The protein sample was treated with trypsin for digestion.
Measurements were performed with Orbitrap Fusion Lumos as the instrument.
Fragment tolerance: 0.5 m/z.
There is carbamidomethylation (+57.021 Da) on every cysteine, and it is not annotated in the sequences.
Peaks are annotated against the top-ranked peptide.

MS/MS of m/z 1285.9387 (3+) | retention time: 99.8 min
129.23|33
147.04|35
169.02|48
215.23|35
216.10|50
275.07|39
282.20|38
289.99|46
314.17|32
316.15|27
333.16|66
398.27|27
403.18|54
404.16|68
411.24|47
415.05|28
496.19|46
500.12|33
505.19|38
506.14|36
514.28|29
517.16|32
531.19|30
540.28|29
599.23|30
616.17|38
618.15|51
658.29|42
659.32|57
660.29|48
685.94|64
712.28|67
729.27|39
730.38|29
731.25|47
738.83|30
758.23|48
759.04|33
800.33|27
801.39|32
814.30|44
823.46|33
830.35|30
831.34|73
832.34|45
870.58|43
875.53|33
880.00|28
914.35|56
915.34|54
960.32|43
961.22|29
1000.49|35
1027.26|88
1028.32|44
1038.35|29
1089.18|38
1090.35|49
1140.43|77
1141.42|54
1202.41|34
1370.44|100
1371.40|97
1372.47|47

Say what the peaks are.
y1 (147.04), y2 (333.16), y3 (496.19), y4 (659.32), y6 (831.34), y7 (960.32), y9 (1202.41), y11 (1370.44), y11²⁺ (685.94), y17²⁺ (1000.49), b6 (658.29), b7 (729.27), b8 (800.33), b9 (914.35), b10²⁺ (514.28), b11 (1140.43), y2-NH3 (316.15), y6 isotope (832.34), y7 isotope (961.22), b11 isotope (1141.42), y11 isotope (1371.40)

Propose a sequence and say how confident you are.
GVDDRDAANLLTNCEIVVDSSQLPALEEGDYYWK - 0.99

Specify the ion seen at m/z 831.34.
Peak m/z 831.34 -> y6: the last 6 residues (GDYYWK), charge 1+.